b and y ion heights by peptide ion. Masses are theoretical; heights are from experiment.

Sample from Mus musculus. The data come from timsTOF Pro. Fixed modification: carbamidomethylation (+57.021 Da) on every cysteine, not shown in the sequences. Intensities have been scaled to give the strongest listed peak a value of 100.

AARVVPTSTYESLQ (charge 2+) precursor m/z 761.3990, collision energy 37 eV
299.183	69	b3
347.193	73	y3
476.235	56	y4
497.319	67	b5
594.372	100	b6
782.452	67	b8
883.500	59	b9
1025.479	55	y9
1046.563	44	b10

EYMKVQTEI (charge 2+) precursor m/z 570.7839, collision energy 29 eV
424.154	48	b3
490.251	60	y4
552.249	42	b4
589.319	47	y5
651.317	39	b5
717.414	47	y6
779.376	73	b6
848.455	95	y7
880.423	52	b7
1009.466	100	b8

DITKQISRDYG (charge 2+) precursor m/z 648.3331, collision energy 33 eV
330.166	89	b3
458.261	25	b4
510.231	60	y4
586.320	46	b5
597.263	80	y5
699.404	62	b6
710.347	100	y6
838.405	81	y7
966.500	44	y8
1067.548	42	y9